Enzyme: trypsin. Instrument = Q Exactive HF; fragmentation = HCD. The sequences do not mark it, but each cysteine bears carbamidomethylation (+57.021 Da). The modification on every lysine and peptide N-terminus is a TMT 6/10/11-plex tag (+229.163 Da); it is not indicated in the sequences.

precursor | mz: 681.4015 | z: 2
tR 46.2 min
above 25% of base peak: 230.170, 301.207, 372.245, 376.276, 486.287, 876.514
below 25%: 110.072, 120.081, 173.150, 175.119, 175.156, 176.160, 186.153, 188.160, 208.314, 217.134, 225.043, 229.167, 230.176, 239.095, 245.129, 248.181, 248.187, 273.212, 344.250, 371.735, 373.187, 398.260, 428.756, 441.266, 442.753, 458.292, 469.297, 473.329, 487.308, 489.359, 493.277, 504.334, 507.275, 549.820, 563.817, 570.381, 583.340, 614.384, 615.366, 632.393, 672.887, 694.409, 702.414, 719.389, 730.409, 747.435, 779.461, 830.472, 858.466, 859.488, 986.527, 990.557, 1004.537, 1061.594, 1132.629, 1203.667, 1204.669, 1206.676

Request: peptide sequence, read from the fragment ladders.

The precursor's neutral mass is 1360.788 Da, given m/z 681.4015 and charge 2+.

y series, C-terminal residue first, counted from water plus a proton (19.018):
y1 376.276: +357.258 = K(+229.16)
y2 504.334: +128.058 = Q
y3 632.393: +128.059 = Q
y4 779.461: +147.068 = F
y5 876.514: +97.053 = P
y6 990.557: +114.043 = N
y7 1061.594: +71.037 = A
From the last y ion to the whole peptide (MH+): 300.20 = A with the terminal +229.16

b ladder, starting at 1.007 for a proton, read from the N-terminus:
b1 301.207: +300.200 = A with the terminal +229.16
b2 372.245: +71.038 = A
b3 486.287: +114.042 = N
b4 583.340: +97.053 = P
b5 730.409: +147.069 = F
b6 858.466: +128.057 = Q
b7 986.527: +128.061 = Q
Last b ion to MH+ minus water: 357.26 = K(+229.16)

The peptide assignment is AANPFQQK, for which the calculated mass is 1360.787 Da.

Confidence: firm
Fragment ions:
intact tag 230.170
b3+ 486.287
b1+ 301.207
y5+ 876.514
y1+ 376.276
b2+ 372.245
a1+ 273.212
y2+ 504.334
y3+ 632.393
a2+ 344.250
a3+ 458.292
y3-NH3+ 615.366
a5+ 702.414
b6+ 858.466
y4+ 779.461
b5+ 730.409
int. PFQ 373.187
y6+ 990.557
b4+ 583.340
y2-NH3+ 487.308
Imm-F 120.081
int. PF-CO 217.134
y7+ 1061.594
precursor-NH3++ 672.887
a6+ 830.472
int. PF 245.129
y5-NH3+ 859.488
y3-H2O+ 614.384
b7+ 986.527